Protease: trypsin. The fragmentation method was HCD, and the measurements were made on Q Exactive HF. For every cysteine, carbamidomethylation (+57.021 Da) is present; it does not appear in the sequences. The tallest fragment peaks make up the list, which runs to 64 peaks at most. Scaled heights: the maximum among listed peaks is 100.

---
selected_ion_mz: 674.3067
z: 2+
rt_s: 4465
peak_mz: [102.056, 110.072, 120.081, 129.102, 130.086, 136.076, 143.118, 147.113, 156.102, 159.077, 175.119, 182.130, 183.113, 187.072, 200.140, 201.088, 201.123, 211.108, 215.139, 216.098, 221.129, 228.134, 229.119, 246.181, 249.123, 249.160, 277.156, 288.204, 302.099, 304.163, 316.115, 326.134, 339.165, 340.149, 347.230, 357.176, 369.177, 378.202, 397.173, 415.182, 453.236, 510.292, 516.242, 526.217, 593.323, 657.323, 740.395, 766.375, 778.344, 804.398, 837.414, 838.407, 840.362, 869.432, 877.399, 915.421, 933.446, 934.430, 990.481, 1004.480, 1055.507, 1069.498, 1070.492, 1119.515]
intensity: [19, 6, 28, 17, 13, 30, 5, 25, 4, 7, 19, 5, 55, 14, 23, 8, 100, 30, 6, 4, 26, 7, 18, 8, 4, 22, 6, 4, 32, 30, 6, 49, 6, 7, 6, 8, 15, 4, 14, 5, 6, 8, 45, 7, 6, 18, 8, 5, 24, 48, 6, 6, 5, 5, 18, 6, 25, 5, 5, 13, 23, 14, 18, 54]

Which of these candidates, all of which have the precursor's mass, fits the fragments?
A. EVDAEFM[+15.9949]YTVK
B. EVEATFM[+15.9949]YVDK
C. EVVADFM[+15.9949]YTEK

The peptide is EVDAEFM[+15.9949]YTVK (A).

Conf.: 0.90
Annotation:
102.056	a1
120.081	Imm-F
129.102	y1-H2O
130.086	y1-NH3
136.076	Imm-Y
147.113	y1
159.077	int(DA-CO)
187.072	int(DA)
201.088	int(AE)
201.123	a2
211.108	b2-H2O
229.119	b2
246.181	y2
316.115	int(DAE)
326.134	b3-H2O
347.230	y3
397.173	b4-H2O
415.182	b4
510.292	y4
526.217	b5-H2O
657.323	y5
740.395	y6-CH4SO
804.398	y6
915.421	y7-H2O
933.446	y7
1004.480	y8
1055.507	y9-CH4SO
1119.515	y9